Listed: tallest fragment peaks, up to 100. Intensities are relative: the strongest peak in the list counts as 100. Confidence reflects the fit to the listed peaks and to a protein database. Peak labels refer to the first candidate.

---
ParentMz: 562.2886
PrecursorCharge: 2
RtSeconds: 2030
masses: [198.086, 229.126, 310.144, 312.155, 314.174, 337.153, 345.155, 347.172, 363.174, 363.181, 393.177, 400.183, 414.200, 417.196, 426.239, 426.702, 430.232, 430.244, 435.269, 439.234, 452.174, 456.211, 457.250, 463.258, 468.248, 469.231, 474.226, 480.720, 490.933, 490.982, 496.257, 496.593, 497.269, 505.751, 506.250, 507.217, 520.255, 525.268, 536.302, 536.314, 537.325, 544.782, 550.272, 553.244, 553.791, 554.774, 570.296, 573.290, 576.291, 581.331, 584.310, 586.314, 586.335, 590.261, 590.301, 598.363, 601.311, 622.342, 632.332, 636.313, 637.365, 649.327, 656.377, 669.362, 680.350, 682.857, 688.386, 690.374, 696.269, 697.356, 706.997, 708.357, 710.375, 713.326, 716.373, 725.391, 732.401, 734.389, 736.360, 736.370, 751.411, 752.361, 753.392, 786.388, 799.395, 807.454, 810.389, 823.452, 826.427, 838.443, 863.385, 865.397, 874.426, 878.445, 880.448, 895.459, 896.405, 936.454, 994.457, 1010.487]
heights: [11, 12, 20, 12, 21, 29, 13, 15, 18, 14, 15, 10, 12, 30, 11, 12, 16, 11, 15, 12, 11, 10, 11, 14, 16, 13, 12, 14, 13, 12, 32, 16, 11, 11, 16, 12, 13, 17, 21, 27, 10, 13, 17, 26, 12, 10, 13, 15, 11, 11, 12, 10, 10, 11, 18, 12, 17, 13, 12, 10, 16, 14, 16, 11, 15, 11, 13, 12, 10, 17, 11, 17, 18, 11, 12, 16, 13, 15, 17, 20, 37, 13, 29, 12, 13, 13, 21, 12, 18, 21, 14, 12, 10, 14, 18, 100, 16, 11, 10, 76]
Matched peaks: y3 +FLR at 435.269; y4 +T at 536.314; y5 +T at 637.365; y6 +N at 751.411; y7 +S at 838.443; y8 +G at 895.459; y9 +D at 1010.487; y9^2 at 505.751; y6-NH3 at 734.389; y8-NH3 at 878.445; y8-H2O^2 at 439.234
Proposed peptide: IDGSNTTFLR (99%)
Modifications: none; Elemental formula: C48H78N14O17; Theoretical neutral mass: 1122.5669 Da; Share of listed intensity explained: 21%; Bond coverage: 7 of 9; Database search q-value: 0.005; Order not fixed by the main ion series: F8-R10

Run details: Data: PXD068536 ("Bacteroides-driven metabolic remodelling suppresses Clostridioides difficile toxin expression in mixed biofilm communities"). The origin of the sample is Phocaeicola dorei CL02T00C15. Sample details: strain: CL02T00C15; medium: SAB+ broth. Protease used: trypsin. Acquisition was done on timsTOF Pro.